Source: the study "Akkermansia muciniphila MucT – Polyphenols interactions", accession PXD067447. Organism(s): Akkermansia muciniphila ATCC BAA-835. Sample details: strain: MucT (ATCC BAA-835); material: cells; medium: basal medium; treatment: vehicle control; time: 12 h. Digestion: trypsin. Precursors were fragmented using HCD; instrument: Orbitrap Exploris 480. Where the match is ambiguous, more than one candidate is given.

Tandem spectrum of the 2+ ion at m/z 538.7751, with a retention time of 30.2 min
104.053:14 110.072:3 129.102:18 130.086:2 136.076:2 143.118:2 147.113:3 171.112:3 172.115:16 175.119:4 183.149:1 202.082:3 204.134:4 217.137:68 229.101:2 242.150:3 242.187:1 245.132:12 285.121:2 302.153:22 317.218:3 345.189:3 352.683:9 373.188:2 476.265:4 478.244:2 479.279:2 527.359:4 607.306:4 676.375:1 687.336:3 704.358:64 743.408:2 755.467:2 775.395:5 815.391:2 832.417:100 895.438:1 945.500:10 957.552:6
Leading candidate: MIGAPMMGIR - near certain, 99%
Mods: none; Cleavages seen: 7 of 9; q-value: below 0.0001; Protein's organism: Akkermansia muciniphila; Residues the ladder does not order: M7-I9
Matched peaks:
104.053 14 imm. M
110.072 3 none
129.102 18 none
130.086 2 none
136.076 2 none
143.118 2 internal IG-CO
147.113 3 none
171.112 3 internal IG
172.115 16 none
175.119 4 y1
183.149 1 none
202.082 3 none
204.134 4 none
217.137 68 a2
229.101 2 internal PM
242.150 3 internal IGA
242.187 1 none
245.132 12 b2
285.121 2 none
302.153 22 b3
317.218 3 none
345.189 3 none
352.683 9 y6²⁺
373.188 2 b4
476.265 4 y4
478.244 2 none
479.279 2 none
527.359 4 none
607.306 4 y5
676.375 1 none
687.336 3 y6-NH3
704.358 64 y6
743.408 2 none
755.467 2 none
775.395 5 y7
815.391 2 y8-NH3
832.417 100 y8
895.438 1 none
945.500 10 y9
957.552 6 none